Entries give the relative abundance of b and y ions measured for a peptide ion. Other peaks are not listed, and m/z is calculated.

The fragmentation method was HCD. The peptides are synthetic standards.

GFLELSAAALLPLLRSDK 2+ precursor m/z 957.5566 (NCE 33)
147.113	6	y1
205.097	27	b2
318.181	46	b3
349.172	2	y3
447.224	28	b4
505.273	8	y4
560.308	7	b5
618.357	6	y5
647.340	5	b6
677.906	2	y13++
718.377	4	b7
731.441	4	y6
734.448	3	y14++
789.414	6	b8
828.494	100	y7
860.451	10	b9
941.578	47	y8
973.535	2	b10
1054.662	44	y9
1125.699	57	y10
1196.736	58	y11
1267.773	43	y12
1354.805	70	y13
1467.889	19	y14
1596.932	6	y15

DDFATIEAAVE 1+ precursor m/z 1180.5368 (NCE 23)
378.130	13	b3
449.167	20	b4
518.246	14	y5
550.214	35	b5
663.298	39	b6
792.341	37	b7
863.378	55	b8
934.415	100	b9
1033.484	23	b10

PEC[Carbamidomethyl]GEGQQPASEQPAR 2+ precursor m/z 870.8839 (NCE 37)
175.119	12	y1
227.103	23	b2
246.156	2	y2
343.209	27	y3
387.133	19	b3
444.155	5	b4
471.267	16	y4
573.197	9	b5
600.310	5	y5
630.219	1	b6
687.342	12	y6
758.277	4	b7
758.379	5	y7
855.432	100	y8
886.336	5	b8
983.490	17	y9
1111.549	7	y10
1168.571	27	y11
1297.613	6	y12
1354.635	15	y13
1514.665	11	y14
1643.708	2	y15

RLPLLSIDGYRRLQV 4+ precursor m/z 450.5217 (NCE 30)
118.086	2	y1
184.126	2	b3++
270.192	42	b2
367.245	3	b3
446.262	32	y7++
480.329	63	b4
503.775	19	y8++
560.317	15	y9++
593.413	7	b5
603.833	100	y10++
660.375	34	y11++
680.445	2	b6
716.917	2	y12++

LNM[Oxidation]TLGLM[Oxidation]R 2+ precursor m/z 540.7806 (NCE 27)
175.119	10	y1
228.134	42	b2
322.154	13	y2
375.170	18	b3
427.217	29	y7++
435.238	10	y3
476.217	11	b4
484.239	46	y8++
492.260	100	y4
589.301	6	b5
605.344	56	y5
706.392	81	y6
853.427	60	y7
967.470	13	y8

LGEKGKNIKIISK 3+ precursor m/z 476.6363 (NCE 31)
147.113	31	y1
171.113	18	b2
234.145	30	y2
294.708	3	y5++
300.155	5	b3
347.229	13	y3
351.250	2	y6++
364.208	6	b7++
408.271	5	y7++
420.751	6	b8++
428.250	7	b4
460.313	25	y4
484.798	25	b9++
500.829	20	y9++
541.340	31	b10++
564.877	26	y10++
588.408	19	y5
597.882	18	b11++
613.367	8	b6
629.398	16	y11++
641.398	25	b12++
657.909	100	y12++
701.492	4	y6
727.410	8	b7
815.535	5	y7
840.494	8	b8
968.589	2	b9
1000.651	5	y9
1081.673	4	b10

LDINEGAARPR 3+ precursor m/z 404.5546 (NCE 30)
175.119	4	y1
229.118	16	b2
272.172	8	y2
314.188	20	y6++
378.709	11	y7++
435.731	52	y8++
492.273	92	y9++
499.310	3	y4
549.786	100	y10++
570.347	2	y5
627.369	8	y6
756.411	4	y7
870.454	5	y8

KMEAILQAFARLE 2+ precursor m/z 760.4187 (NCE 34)
148.060	17	y1
260.143	18	b2
261.145	23	y2
389.185	20	b3
417.246	9	y3
460.222	24	b4
488.283	13	y4
573.307	33	b5
630.350	21	b11++
630.851	10	y11++
635.351	23	y5
686.391	16	b6
686.892	10	b12++
706.388	46	y6
814.449	7	b7
834.447	65	y7
885.486	6	b8
947.531	100	y8
1032.555	3	b9
1060.615	37	y9
1103.592	1	b10
1131.652	35	y10
1260.695	50	y11
1391.735	23	y12

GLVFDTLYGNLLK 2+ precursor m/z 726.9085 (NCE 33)
147.113	17	y1
171.113	74	b2
260.197	15	y2
270.181	68	b3
373.281	10	y3
417.250	3	b4
487.324	11	y4
532.277	2	b5
544.345	48	y5
633.324	5	b6
707.409	76	y6
746.408	1	b7
820.493	33	y7
921.540	50	y8
1036.567	77	y9
1183.636	100	y10
1193.620	1	b11
1282.704	12	y11

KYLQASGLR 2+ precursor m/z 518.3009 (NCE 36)
175.119	12	y1
292.166	7	b2
345.224	3	y3
405.250	3	b3
432.257	13	y4
503.294	32	y5
631.352	47	y6
744.436	100	y7
907.500	77	y8

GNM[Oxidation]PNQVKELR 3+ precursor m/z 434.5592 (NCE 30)
172.072	25	b2
175.119	11	y1
273.174	6	y4++
288.203	30	y2
319.107	8	b3
322.708	3	y5++
386.737	2	y6++
417.246	29	y3
443.759	17	y7++
492.285	100	y8++
545.341	34	y4
565.803	17	y9++
644.409	15	y5
772.468	15	y6
886.510	10	y7
983.563	2	y8

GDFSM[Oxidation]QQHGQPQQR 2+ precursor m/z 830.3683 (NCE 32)
175.119	15	y1
303.178	7	y2
320.124	7	b3
407.156	7	b4
425.718	3	y7++
431.236	4	y3
528.289	100	y4
553.776	4	y9++
554.192	3	b5
627.294	8	y10++
656.347	13	y5
670.810	11	y11++
682.250	3	b6
713.369	70	y6
744.344	24	y12++
801.858	3	y13++
810.309	5	b7
850.428	57	y7
947.368	9	b8
978.486	20	y8
1004.389	5	b9
1106.545	14	y9
1132.448	21	b10
1357.559	2	b12
1485.618	3	b13